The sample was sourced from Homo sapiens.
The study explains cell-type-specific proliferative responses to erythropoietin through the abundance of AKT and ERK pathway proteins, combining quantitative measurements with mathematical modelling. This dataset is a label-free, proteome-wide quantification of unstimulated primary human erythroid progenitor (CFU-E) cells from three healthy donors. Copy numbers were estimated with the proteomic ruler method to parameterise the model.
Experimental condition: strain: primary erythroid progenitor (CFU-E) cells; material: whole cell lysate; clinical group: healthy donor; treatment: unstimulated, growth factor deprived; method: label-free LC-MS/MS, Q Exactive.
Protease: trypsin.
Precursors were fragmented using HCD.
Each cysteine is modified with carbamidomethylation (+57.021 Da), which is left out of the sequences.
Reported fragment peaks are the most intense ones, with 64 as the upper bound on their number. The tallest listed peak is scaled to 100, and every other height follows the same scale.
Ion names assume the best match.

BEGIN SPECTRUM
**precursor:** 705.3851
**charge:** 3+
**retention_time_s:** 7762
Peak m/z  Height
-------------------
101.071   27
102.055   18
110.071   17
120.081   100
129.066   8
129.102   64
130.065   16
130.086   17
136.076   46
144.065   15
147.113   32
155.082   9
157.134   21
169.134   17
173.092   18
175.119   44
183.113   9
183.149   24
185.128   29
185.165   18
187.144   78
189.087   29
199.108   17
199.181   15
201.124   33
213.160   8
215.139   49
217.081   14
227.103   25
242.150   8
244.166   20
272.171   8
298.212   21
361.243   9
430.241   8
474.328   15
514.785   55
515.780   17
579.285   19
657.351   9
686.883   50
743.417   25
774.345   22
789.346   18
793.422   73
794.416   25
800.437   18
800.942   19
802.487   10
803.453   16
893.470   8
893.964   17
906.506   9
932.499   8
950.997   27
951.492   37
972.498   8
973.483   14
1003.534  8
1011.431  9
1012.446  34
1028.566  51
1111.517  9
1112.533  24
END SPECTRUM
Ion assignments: [(147.113, "y1"), (361.243, "y3"), (474.328, "y4"), (1028.566, "y9"), (514.785, "y9 2+"), (893.470, "y16 2+"), (215.139, "b2"), (657.351, "b6"), (972.498, "b9"), (129.102, "y1-H2O"), (130.086, "y1-NH3"), (187.144, "a2"), (101.071, "Imm-Q"), (102.055, "Imm-E"), (893.964, "y16 2+ isotope")]
Potential peptides:
1. TILSNQTVDIPENVDITLK picked at isotope +1, probability 90%
Modified residues: none
Molecular formula: C92H157N23O33
Theoretical neutral mass: 2112.1314 Da
Intensity explained: 30%
Backbone bonds with an ion: 8 of 18
From protein: Large ribosomal subunit protein uL6 (RPL9, P32969)
Protein positions: 3-21
Observed mass: 2113.133 Da (M+1 peak)
Order not fixed by the main ion series: T1-I2, S4-Q6, T7-D9, P11-D15, T17-L18